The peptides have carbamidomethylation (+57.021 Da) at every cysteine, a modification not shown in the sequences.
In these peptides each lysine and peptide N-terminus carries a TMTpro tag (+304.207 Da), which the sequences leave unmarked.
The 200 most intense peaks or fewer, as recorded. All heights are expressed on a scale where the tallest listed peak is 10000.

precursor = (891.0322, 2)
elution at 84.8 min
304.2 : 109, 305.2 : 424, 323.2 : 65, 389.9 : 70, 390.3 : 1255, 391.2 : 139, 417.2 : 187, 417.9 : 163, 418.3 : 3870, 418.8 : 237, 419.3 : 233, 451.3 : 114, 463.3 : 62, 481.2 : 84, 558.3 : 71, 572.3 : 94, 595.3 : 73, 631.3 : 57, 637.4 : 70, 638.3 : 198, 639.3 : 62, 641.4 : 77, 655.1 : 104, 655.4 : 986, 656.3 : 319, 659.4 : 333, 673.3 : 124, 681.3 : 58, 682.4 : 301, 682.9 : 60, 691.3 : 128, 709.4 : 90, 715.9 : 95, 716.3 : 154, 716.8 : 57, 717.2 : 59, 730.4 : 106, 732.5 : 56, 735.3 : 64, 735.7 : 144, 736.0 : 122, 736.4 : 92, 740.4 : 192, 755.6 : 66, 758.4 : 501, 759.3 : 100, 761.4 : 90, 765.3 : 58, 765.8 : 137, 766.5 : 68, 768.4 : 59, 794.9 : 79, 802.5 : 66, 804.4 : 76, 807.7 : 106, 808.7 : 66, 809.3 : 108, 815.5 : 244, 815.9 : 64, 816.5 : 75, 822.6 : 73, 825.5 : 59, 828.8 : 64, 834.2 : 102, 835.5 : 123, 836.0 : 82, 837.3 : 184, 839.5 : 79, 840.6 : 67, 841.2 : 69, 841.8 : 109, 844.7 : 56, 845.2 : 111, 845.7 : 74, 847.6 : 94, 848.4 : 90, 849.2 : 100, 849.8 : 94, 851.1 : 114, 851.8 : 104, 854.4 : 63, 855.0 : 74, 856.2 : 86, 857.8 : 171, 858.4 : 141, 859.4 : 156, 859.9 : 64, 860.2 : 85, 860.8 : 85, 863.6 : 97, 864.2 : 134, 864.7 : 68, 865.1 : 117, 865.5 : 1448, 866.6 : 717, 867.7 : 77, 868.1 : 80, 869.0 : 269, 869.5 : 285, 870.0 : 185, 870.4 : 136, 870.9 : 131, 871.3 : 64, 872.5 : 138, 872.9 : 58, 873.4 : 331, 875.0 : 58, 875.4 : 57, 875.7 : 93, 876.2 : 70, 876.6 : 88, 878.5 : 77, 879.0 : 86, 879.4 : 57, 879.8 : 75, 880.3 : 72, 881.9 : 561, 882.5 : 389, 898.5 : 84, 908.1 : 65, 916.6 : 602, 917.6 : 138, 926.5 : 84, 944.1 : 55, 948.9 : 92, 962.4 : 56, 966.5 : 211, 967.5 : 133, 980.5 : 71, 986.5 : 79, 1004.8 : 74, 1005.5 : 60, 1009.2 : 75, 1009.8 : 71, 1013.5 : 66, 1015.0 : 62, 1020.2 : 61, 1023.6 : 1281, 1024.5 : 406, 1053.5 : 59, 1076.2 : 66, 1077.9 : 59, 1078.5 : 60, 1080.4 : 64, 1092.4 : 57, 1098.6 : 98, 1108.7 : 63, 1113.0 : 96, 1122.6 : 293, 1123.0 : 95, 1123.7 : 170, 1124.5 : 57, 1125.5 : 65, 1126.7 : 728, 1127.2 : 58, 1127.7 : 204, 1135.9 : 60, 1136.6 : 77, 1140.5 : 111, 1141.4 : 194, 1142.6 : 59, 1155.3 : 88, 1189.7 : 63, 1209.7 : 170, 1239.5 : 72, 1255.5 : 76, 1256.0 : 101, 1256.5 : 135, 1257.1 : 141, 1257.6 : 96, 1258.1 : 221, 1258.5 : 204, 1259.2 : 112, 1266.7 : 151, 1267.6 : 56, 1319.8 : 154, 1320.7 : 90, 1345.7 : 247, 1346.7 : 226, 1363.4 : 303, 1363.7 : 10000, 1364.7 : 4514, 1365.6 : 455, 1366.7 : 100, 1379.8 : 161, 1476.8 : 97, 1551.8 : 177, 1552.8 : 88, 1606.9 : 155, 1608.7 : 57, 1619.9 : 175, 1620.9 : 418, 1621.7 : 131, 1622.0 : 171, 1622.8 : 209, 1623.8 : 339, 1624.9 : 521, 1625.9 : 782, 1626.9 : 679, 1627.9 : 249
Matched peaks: y6 655.4; y8 865.5; y9 966.5; y10 1023.6; y11 1122.6; y14 1363.7; y14++ 682.4; b1 418.3; b4 659.4; b5 758.4; b6 815.5; b7 916.6; b9 1126.7; y14-H2O 1345.7; a1 390.3; precursor-H2O++ 881.9; y6 iso1 656.3; b5 iso1 759.3; y8 iso1 866.6; b7 iso1 917.6; y9 iso1 967.5; y10 iso1 1024.5; y14 iso1 1364.7
Interpretation: LPGSVGTPLPGVQVR
Estimated probability: 99%
Modified residues: only the fixed ones | Bonds covered: 6 of 14 | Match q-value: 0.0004 | From protein: Malonate--CoA ligase ACSF3, mitochondrial (ACSF3, Q4G176) | Organism: Homo sapiens | Neutral mass: 1780.050 Da | Order taken from the database: P2-S4, P8-L9, P10-R15

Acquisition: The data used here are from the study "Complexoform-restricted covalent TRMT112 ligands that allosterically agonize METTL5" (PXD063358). The biological source of the sample is Homo sapiens. Conditions of this sample: strain: Ramos; material: cells; extract: streptavidin enrichment of probe-labelled proteins (protein-directed ABPP); method: TMT multiplex, MS3, Orbitrap; multiplexed conditions: DMSO or competitors FWG-1A, FWG-1B, FWG-2A, FWG-2B (50 µM, 3 h) followed by alkyne probes FWG-3A, FWG-3B, FWG-4A, FWG-4B (10 µM, 1 h); fraction: 10. Proteins were subjected to digestion with trypsin. Fragmentation method: CID. Fragment m/z values are accurate only to about 0.5.